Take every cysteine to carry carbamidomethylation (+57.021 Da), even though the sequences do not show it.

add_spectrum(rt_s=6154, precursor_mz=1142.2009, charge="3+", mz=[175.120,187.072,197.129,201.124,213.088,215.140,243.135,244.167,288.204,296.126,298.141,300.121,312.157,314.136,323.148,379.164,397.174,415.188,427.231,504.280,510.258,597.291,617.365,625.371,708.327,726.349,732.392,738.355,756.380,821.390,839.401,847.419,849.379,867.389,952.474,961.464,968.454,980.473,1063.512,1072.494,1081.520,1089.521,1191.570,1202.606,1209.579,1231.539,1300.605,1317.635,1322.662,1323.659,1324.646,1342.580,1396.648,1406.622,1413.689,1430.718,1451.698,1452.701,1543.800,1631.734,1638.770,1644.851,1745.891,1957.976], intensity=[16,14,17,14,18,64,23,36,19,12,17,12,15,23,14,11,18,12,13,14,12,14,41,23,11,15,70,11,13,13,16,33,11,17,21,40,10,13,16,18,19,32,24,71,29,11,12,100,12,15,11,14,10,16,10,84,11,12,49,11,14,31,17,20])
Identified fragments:
427.231  y4+
726.349  y7+
1231.539  y11+
243.135  b2+
867.389  b8+
980.473  b9+
1081.520  b10+
1209.579  b11+
1322.662  b12+
1451.698  b13+
201.124  y2-H2O+
1342.580  y12-NH3+
849.379  b8-H2O+
1063.512  b10-H2O+
1191.570  b11-H2O+
215.140  a2+
952.474  a9+
323.148  int(ANH)
1323.659  b12+ 13C
1452.701  b13+ 13C
Sequence: EIGEATEHLTQLEADLTDVQDENFNANHALS (0.90)
Molecular formula: C144H222N40O57
Monoisotopic mass: 3423.5703 Da
Error: +3.1 ppm
Backbone bonds with an ion: 10 of 30
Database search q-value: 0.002
Termini: one end was not made by the enzyme
Residues whose order the peaks leave open: E1-I2, G3-H8, A14-Q20, D21-F24, N25-N27, H28-S31

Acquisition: The sample was taken from Homo sapiens. Sample details: material: decellularized lung tissue. The protein sample was treated with trypsin for digestion. Fragment spectra were generated by HCD and measured on Orbitrap Fusion Lumos.